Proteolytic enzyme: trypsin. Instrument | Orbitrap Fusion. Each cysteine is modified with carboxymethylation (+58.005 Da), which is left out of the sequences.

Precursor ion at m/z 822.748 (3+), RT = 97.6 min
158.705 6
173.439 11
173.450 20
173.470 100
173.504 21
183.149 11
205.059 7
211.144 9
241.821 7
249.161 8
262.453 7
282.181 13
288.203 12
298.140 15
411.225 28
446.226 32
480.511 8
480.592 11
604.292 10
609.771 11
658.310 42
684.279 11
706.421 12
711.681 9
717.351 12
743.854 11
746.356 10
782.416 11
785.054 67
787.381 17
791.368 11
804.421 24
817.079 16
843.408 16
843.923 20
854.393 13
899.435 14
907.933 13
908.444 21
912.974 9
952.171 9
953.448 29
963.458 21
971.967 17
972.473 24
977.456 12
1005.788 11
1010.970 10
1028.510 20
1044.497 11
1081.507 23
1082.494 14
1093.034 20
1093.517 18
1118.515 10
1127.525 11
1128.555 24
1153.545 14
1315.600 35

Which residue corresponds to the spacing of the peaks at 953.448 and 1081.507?
Here the gap is 128.059, a match for glutamine (Q) with its residue mass of 128.059.

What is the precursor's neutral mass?
From (m/z − 1.00728) × 3 we get 2465.222 Da.

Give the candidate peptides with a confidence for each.
1. LPAELQELSGLPHQYWSAPSDK (99%)

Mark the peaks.
a2+ = 183.149; b2+ = 211.144; b3+ = 282.181; int PAE = 298.140; b4+ = 411.225; y4+ = 446.226; y6+ = 604.292; y10++ = 609.771; y11++ = 658.310; y21+++ = 785.054; p-NH3+++ = 817.079; y15++ = 843.408; y16-NH3++ = 899.435; y16++ = 907.933; y8+ = 953.448; y17-NH3++ = 963.458; y17++ = 971.967; y17++ iso1 = 972.473; y18++ = 1028.510; y9+ = 1081.507; y19++ = 1093.034; y20++ = 1128.555; y11+ = 1315.600